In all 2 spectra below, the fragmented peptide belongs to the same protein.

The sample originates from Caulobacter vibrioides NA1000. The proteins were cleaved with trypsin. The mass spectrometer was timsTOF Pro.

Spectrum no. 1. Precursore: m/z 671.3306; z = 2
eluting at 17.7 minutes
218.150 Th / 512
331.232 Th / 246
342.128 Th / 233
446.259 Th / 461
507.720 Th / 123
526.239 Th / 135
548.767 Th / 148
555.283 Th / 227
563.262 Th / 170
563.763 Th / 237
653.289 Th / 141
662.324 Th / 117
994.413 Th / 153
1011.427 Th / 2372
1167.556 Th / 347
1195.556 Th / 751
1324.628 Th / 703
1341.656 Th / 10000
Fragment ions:
- y2, 218.15
- y3, 331.23
- y4, 446.26
- b4, 555.28
- b8, 1011.43
- b10, 1195.56
- b5-NH3, 653.29
- b8-NH3, 994.41
- a10, 1167.56
- precursor-H2O 2+, 662.32
- precursor, 1341.66
- internal DPE, 342.13
Leading candidate: FRHNDPEDLAK (confidence 99%)

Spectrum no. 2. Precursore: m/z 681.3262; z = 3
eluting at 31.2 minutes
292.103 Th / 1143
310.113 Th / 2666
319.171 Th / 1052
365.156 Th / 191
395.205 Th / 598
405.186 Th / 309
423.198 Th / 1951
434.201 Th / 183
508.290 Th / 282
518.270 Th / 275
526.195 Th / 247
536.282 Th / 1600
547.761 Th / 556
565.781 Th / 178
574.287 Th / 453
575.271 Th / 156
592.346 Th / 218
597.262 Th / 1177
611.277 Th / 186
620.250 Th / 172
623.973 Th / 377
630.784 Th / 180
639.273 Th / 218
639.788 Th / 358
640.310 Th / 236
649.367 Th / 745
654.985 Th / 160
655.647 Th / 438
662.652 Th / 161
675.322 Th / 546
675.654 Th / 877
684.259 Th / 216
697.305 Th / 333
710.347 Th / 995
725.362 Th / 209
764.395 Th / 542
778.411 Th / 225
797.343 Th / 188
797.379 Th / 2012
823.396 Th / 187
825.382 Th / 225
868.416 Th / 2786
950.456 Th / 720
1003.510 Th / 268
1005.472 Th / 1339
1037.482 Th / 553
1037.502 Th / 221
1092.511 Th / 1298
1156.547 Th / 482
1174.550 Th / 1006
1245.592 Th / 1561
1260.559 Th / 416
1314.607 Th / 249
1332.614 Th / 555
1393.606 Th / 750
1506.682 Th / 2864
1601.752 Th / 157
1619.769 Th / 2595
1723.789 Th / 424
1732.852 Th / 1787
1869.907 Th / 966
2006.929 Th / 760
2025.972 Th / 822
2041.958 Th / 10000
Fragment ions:
- y3, 319.17
- y4, 434.20
- y5, 597.26
- y6, 710.35
- y7, 797.38
- y8, 868.42
- y9, 1005.47
- y10, 1092.51
- y12 2+, 639.79
- y13, 1393.61
- y13 2+, 697.31
- y14, 1506.68
- y15, 1619.77
- y16, 1732.85
- y17, 1869.91
- y17 3+, 623.97
- b3, 310.11
- b4, 423.20
- b5, 536.28
- b6, 649.37
- b7, 764.40
- b9, 950.46
- b10, 1037.48
- b11, 1174.55
- b12, 1245.59
- b13, 1332.61
- b16, 1723.79
- y12-H2O, 1260.56
- y12-H2O 2+, 630.78
- y15-H2O, 1601.75
- b3-H2O, 292.10
- b4-H2O, 405.19
- b5-H2O, 518.27
- b11-H2O, 1156.55
- b13-H2O, 1314.61
- a4, 395.21
- a5, 508.29
- precursor-H2O 3+, 675.32
- precursor-NH3 3+, 675.65
- precursor, 2041.96
Leading candidate: GDHLILDADSHASIYDGSR (confidence 99%)

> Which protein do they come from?
Serine palmitoyltransferase (spt, A0A0H3C7E9).

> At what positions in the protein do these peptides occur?
GDHLILDADSHASIYDGSR (127-145), FRHNDPEDLAK (154-164).

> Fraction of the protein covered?
30 of 404 amino acid residues (7%).